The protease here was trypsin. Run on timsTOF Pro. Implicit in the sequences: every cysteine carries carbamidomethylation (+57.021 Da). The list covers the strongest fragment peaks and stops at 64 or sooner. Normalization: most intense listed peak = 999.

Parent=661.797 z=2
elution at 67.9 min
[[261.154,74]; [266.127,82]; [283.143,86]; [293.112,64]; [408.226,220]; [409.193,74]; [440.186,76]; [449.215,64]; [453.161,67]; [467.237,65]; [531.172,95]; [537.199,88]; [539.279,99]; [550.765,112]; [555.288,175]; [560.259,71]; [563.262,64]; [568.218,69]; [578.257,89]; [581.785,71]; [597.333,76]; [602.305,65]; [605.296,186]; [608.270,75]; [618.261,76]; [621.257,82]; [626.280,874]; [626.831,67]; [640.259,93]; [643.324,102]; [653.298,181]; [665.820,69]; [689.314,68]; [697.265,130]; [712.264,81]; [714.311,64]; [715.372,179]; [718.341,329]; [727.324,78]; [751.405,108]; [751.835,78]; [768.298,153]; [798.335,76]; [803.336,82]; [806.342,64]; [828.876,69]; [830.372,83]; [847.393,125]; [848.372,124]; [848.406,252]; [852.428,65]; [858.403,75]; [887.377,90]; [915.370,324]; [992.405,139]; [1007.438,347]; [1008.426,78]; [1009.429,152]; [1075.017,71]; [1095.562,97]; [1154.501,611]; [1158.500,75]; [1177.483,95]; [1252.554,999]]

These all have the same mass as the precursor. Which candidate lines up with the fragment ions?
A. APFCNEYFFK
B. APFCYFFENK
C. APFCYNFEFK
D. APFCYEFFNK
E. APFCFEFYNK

Choose D, APFCYEFFNK.

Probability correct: 99%
Assigned peaks: 261.154 [y2] | 408.226 [y3] | 555.288 [y4] | 847.393 [y6] | 1007.438 [y7] | 1154.501 [y8] | 626.280 [y9²⁺] | 768.298 [b6] | 915.370 [b7] | 830.372 [y6-NH3] | 621.257 [b5-H2O] | 887.377 [a7] | 568.218 [internal-PFCY] | 697.265 [internal-PFCYE]